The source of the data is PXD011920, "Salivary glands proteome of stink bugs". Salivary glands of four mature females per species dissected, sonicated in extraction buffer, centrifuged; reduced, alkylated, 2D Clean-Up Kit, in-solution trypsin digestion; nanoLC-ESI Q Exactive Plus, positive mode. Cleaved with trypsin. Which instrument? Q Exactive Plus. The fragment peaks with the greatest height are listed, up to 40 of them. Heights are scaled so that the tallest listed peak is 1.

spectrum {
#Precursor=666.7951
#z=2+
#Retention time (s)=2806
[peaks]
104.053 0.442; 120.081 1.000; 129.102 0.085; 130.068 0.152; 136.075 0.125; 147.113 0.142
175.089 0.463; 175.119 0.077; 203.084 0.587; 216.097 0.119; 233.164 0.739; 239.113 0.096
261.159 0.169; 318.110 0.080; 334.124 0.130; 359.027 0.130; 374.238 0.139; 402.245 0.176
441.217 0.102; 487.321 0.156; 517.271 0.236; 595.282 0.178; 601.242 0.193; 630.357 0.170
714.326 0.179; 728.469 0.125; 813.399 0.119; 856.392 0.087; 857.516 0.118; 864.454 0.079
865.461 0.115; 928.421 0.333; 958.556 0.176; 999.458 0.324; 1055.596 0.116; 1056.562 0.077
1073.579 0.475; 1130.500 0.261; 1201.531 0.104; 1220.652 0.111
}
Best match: MAMADVLC[Carbamidomethyl]YMK, probability 0.99
Mods: carbamidomethylation on C8; Molecular formula: C56H93N13O16S4; Monoisotopic mass: 1331.5746 Da; Matched intensity: 42%; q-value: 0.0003; Measured neutral mass: 1331.576 Da; Stretches of unproven order: Y9-M10
Fragment assignments: Imm-M (104.053), y1-H2O (129.102), Imm-Y (136.075), y1 (147.113), a2 (175.089), b2 (203.084), internal-MAD (318.110), b3 (334.124), y3 (441.217), y4 (601.242), y5 (714.326), y6 (813.399), y7 (928.421), y8 (999.458), y9 (1130.500), y10 (1201.531)
Another precursor seems to contribute: LFDTEQLLNLK, 2+, precursor 667.37. Ions: b2 (261.159), y3 (374.238), y4 (487.321), y6 (728.469), y8 (958.556), y9 (1073.579), y10 (1220.652)